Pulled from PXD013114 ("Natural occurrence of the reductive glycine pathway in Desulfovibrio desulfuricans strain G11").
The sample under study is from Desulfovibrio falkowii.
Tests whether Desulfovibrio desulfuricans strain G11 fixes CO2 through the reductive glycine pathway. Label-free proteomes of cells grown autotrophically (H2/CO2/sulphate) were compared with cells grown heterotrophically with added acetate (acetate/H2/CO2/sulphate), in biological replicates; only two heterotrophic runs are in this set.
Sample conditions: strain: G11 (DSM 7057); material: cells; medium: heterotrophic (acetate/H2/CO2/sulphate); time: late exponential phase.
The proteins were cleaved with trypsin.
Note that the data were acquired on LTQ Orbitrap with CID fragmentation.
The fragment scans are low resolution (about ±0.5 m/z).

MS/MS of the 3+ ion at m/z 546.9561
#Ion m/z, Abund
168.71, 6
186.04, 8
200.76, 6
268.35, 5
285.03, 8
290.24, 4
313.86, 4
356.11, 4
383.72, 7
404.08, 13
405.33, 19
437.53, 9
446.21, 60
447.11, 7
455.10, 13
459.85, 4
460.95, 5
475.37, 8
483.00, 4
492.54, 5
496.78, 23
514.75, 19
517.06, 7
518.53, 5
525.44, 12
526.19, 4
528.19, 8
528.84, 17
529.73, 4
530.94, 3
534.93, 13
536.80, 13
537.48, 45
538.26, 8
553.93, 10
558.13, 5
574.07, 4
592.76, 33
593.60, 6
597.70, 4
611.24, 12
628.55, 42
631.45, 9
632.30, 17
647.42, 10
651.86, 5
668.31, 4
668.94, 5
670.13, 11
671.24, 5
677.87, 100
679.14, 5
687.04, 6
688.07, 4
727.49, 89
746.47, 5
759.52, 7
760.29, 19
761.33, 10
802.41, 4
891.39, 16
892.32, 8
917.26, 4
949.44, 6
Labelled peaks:
- y8^2+, 437.53
- y10^2+, 514.75
- y12^2+, 592.76
- y13^2+, 628.55
- y14^2+, 677.87
- y15^2+, 727.49
- b2, 186.04
- b3, 285.03
- b5, 455.10
- b7, 611.24
- b11^2+, 496.78
- b12^2+, 525.44
- b15^2+, 668.31
Interpretation: GQVVAVGPGKVGDNGER
Conf.: 99%
Modifications: none
Chemical formula: C68H115N23O24
Intensity explained: 44%
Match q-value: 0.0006
From protein: Co-chaperonin GroES (groES, A0ABQ0E6B4)
Stretches of unproven order: G1-Q2, V6-G7, P8-G9, K10-V11, D13-G15, E16-R17